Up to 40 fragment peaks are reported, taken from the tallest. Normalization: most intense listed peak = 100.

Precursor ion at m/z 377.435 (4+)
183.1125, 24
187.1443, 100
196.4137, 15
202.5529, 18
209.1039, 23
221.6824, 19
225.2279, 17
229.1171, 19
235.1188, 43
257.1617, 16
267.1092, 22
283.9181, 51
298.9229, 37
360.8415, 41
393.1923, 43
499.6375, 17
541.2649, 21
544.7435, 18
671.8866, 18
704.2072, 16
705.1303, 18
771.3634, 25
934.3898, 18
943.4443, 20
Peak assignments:
* 187.14 = a2
* 257.16 = y2-H2O
* 360.84 = y9³⁺
* 393.19 = y10³⁺
* 541.26 = y4
* 771.36 = y6
* 943.44 = y8
Proposed peptide: TLDPHATTEHEQK
How sure: probable
Chemical formula: C63H99N19O24 | Calculated monoisotopic mass: 1505.7110 Da | Explained intensity: 40% | Bond coverage: 5 of 12 | Organism: Saccharomyces cerevisiae | Measured neutral mass: 1505.711 Da | Order taken from the database: T1-D3, A6-T7, T8-E9, H10-K13

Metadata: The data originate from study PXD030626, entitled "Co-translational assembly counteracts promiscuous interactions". This sample is of Saccharomyces cerevisiae origin. Conditions of this sample: material: affinity pull-down eluate. Digestion enzyme: trypsin. Source instrument: Orbitrap Fusion Lumos. Fragments with a clear isotope pattern were recalculated as singly charged ions.